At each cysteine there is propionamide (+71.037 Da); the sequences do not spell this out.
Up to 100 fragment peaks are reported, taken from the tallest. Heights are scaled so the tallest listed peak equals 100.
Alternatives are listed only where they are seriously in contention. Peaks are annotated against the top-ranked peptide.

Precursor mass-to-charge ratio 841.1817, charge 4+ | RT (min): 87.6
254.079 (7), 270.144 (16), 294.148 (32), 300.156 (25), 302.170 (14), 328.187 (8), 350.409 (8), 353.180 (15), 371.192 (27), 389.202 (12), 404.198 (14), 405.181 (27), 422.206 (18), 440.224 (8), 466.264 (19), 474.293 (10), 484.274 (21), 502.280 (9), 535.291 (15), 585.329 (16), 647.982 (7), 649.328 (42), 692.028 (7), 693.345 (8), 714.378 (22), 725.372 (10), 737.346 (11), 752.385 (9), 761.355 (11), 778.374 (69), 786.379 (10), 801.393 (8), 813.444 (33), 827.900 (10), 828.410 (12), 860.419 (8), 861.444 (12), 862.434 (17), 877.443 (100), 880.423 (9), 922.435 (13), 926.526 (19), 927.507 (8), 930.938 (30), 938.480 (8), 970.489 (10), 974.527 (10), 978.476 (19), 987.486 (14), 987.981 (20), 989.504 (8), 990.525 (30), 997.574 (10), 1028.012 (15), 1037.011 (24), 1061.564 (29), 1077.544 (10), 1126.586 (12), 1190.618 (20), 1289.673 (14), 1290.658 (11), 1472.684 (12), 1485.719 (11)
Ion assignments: 294.148 (y2+ +M(ox)K); 422.206 (y3+ +Q); 535.291 (y4+ +L); 649.328 (y5+ +N); 778.374 (y6+ +E); 877.443 (y7+ +V); 990.525 (y8+ +I); 1061.564 (y9+ +A); 1190.618 (y10+ +E); 1289.673 (y11+ +V); 862.434 (y24+++); 302.170 (b3+ +TLS); 389.202 (b4+ +S); 502.280 (b5+ +I); 930.938 (b19++); 987.486 (b20++ +L); 1037.011 (b21++ +V); 404.198 (y3-H2O+); 405.181 (y3-NH3+); 714.378 (y6-CH4SO+); 761.355 (y6-NH3+); 813.444 (y7-CH4SO+); 926.526 (y8-CH4SO+); 371.192 (b4-H2O+); 484.274 (b5-H2O+); 978.476 (b20-H2O++); 1028.012 (b21-H2O++); 1077.544 (b22-H2O++); 474.293 (a5+); 300.156 (internal VEA); 328.187 (internal DLV); 987.981 (b20++ iso1)
Possible peptides:
1. TLSSISTSTDAASVVHSTDLVVEAIVENLQM(ox)K | 99%
Modified residues: oxidation on M31; Elemental formula: C142H241N37O54S; Calculated mass: 3360.6970 Da; Mass error: +0.2 ppm; Bonds covered: 16 of 31; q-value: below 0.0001; Protein match: Hydroxyacyl-coenzyme A dehydrogenase, mitochondrial (HADH, F1N338); Protein positions: 96-127; Protein's organism: Bos taurus; Precursor neutral mass: 3360.698 Da; Order not fixed by the main ion series: T1-S3, S6-S8, T9-D19, M31-K32

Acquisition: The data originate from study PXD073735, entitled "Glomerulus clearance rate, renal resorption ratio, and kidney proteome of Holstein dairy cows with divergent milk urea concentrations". organism=Bos taurus. Recorded for this sample: strain: German Holstein; material: kidney cortex and medulla; medium: total mixed ration, 15% crude protein. The proteins had been digested by trypsin. Note that the instrument was Q Exactive HF.